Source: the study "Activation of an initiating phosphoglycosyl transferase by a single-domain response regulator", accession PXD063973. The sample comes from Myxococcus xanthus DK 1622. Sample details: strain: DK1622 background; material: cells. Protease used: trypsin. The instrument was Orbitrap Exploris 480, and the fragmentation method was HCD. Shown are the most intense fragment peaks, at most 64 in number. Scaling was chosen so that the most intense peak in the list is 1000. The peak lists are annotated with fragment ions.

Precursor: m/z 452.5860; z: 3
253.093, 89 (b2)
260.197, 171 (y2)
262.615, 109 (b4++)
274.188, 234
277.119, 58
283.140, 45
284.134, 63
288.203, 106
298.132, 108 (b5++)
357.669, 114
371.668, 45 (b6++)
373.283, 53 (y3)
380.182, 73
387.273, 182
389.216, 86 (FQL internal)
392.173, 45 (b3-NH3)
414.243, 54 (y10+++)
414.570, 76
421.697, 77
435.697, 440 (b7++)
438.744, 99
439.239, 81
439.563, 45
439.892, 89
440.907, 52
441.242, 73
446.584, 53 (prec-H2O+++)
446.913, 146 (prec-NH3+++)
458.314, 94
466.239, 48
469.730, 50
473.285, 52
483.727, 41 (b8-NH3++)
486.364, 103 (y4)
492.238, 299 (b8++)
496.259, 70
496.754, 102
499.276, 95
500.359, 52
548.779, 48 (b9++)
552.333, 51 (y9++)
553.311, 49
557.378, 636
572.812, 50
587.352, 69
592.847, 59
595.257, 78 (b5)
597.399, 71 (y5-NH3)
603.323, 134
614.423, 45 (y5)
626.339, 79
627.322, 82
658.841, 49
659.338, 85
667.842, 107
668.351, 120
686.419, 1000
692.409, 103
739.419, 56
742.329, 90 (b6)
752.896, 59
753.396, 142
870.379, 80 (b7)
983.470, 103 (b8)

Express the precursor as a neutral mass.
In daltons, 1354.736, from (m/z − 1.00728) × 3.

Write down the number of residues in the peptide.
It contains 11 residues.

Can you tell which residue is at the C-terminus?
K = lysine.

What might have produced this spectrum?
DHRDAFQLILK
ID confidence: 0.99